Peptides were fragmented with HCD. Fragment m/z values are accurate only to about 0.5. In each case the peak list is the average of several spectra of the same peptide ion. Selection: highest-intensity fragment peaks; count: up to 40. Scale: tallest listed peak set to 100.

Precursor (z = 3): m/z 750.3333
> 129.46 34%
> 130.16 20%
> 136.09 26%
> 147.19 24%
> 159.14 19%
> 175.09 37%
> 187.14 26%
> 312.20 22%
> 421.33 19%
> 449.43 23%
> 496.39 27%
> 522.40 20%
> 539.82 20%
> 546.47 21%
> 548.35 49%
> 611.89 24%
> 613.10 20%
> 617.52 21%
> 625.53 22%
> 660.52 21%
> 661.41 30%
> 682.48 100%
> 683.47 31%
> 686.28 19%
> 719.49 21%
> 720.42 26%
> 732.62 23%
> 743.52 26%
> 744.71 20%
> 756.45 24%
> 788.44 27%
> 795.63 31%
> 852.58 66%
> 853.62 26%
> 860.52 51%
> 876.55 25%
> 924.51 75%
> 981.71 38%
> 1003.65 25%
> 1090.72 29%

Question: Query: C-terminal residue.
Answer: Arginine, symbol R.

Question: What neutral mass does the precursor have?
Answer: The m/z less the proton mass (1.00728), all multiplied by 3, is 2247.978 Da.

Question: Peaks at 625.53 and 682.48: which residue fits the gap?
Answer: That is a gap of 56.95, so it matches glycine (G) (residue mass 57.02).

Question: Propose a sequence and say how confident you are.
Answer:
1) WGHVEGDEDGGEEGLGEALHR | 0.99

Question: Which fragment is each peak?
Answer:
- y1, 175.09
- y2, 312.20
- y4, 496.39
- y5, 625.53
- y6, 682.48
- y7, 795.63
- y8, 852.58
- y9, 981.71
- y19++, 1003.65
- y13-H2O++, 661.41
- y17-H2O++, 876.55
- imm. W, 159.14
- y6 iso1, 683.47
- y8 iso1, 853.62

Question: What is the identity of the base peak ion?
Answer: At m/z 682.48: y6, corresponding to the last 6 residues (GEALHR), charge 1+.

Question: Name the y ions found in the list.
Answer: y1, y2, y4, y5, y6, y7, y8, y9 and y19.

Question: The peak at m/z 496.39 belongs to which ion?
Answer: You are looking at y4 at m/z 496.39, which corresponds to the last 4 residues (ALHR), charge 1+.